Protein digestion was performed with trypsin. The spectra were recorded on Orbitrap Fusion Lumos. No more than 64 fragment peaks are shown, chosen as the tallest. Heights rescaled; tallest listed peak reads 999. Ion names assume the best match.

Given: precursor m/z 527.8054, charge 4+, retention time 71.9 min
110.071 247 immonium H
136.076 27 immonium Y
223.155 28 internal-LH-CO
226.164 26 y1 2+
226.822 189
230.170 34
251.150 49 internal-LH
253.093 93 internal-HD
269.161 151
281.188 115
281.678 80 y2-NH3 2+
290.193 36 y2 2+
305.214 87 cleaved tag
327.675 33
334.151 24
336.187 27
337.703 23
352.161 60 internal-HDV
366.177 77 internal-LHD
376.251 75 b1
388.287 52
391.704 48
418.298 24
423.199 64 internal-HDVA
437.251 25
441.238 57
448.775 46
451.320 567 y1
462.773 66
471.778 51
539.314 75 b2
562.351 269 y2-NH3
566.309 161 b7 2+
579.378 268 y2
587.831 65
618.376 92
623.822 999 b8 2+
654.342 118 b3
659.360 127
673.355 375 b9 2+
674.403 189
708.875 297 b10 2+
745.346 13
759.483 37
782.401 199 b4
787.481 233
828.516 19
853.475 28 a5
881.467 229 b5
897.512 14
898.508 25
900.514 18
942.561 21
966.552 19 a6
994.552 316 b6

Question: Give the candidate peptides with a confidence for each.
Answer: (tmtpro)-AYDQVLHDVAIQK(tmtpro)
Match probability: 99%

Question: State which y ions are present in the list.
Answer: y1 and y2.

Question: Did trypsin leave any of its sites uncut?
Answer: No missed sites.

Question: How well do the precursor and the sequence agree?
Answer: The calculated m/z comes out at 527.8053, for an error of +0.1 ppm.

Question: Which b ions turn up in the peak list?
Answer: b1, b2, b3, b4, b5, b6, b7, b8, b9 and b10.